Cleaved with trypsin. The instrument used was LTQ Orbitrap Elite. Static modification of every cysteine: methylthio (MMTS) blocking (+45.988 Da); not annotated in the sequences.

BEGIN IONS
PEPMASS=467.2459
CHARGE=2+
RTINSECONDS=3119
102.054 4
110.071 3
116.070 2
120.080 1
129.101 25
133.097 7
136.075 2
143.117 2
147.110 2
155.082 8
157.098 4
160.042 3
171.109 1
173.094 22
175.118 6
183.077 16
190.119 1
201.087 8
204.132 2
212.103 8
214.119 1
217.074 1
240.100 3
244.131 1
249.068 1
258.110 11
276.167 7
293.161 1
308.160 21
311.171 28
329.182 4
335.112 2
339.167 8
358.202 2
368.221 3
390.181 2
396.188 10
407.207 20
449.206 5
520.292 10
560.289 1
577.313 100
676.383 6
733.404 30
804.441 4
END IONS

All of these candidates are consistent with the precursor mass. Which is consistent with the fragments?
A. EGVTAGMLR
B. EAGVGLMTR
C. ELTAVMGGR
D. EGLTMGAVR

B, peptide EAGVGLMTR. Number of matched b and y ions: 2 for A, 10 for B, 2 for C and 2 for D.

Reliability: 99%
Fragment matches: y5 577.313; y7 733.404; internal GV-CO 129.101; a2 173.094; y3 407.207; b2-H2O 183.077; b3 258.110; y4 520.292; b5-H2O 396.188; b4-H2O 339.167; b2 201.087; y2 276.167; y1 175.118; y6 676.383; a1 102.054; y8 804.441; internal GV 157.098; b3-H2O 240.100; y3-NH3 390.181; y7-H2O²⁺ 358.202; internal GVG 214.119; y5-NH3 560.289